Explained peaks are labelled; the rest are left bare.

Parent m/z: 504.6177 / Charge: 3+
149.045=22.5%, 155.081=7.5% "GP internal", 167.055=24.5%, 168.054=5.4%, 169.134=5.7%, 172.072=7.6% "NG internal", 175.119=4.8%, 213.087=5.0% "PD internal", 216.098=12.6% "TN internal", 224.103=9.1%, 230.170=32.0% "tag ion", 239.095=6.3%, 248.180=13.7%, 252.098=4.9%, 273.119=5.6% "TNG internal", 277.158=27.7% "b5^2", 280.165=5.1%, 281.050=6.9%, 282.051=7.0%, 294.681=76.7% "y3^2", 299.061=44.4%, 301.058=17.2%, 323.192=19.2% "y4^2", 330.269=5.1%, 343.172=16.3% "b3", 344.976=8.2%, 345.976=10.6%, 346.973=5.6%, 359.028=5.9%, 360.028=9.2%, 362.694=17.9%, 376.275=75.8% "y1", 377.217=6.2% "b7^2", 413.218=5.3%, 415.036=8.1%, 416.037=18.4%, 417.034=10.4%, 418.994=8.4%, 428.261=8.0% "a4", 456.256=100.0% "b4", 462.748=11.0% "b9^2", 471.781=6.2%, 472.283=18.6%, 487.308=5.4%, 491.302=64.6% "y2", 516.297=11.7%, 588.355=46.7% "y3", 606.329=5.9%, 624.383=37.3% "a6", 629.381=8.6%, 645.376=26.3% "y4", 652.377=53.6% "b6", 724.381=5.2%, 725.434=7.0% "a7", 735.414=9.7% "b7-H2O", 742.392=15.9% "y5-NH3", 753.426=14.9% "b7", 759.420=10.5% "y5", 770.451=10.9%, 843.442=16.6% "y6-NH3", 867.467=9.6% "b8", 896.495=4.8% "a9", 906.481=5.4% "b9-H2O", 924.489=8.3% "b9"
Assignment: RGELPVTNGPDK[+229.1629]
Est. probability: 0.99
Elemental formula: C62[13C]4H111N18[15N]O21
Calculated monoisotopic mass: 1510.8306 Da
Mass error: +0.4 ppm
Explained intensity: 67%
Species: Oceanidesulfovibrio marinus
Measured neutral mass: 1510.831 Da
Order not fixed by the main ion series: R1-E3

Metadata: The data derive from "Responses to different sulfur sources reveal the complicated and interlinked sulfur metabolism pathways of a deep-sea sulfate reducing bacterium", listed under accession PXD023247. Source organism: Oceanidesulfovibrio marinus. Sample details: run type: fraction series; strain: CS1; material: cells. Proteins were digested with trypsin. Which instrument and fragmentation? Q Exactive Plus and HCD.